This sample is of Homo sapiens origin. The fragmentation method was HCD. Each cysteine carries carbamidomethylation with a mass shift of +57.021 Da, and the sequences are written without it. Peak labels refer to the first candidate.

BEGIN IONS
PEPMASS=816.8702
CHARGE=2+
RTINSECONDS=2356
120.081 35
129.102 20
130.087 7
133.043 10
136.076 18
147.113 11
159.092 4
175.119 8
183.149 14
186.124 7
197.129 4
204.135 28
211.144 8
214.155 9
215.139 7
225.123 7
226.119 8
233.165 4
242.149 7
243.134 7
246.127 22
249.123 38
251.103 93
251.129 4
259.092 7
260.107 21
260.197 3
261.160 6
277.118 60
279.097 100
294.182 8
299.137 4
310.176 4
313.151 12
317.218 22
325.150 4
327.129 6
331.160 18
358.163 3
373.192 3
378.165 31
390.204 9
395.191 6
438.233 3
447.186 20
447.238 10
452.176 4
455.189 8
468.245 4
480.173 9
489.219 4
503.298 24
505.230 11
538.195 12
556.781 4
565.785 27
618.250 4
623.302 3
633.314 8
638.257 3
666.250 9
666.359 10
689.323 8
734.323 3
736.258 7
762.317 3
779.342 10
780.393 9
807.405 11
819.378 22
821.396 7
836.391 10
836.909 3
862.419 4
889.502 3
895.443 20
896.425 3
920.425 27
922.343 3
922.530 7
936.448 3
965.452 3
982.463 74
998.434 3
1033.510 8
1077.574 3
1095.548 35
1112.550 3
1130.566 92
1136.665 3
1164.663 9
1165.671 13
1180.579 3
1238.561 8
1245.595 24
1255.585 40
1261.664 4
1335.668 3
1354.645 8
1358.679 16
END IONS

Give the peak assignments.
{"147.113": "y1 +K", "204.135": "y2 +G", "317.218": "y3 +L", "503.298": "y4 +W", "666.359": "y5 +Y", "982.463": "y8 +SDN", "1095.548": "y9 +I", "1255.585": "y10 +C", "1354.645": "y11 +V", "279.097": "b2 +DY", "378.165": "b3 +V", "538.195": "b4 +C", "129.102": "y1-H2O", "130.087": "y1-NH3", "186.124": "y2-H2O", "1238.561": "y10-NH3", "251.103": "a2", "373.192": "VCI internal", "480.173": "SDNY internal", "133.043": "immonium C(cam)", "136.076": "immonium Y", "159.092": "immonium W"}

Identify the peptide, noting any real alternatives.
{"DYVCISDNYWLGK": "99%"}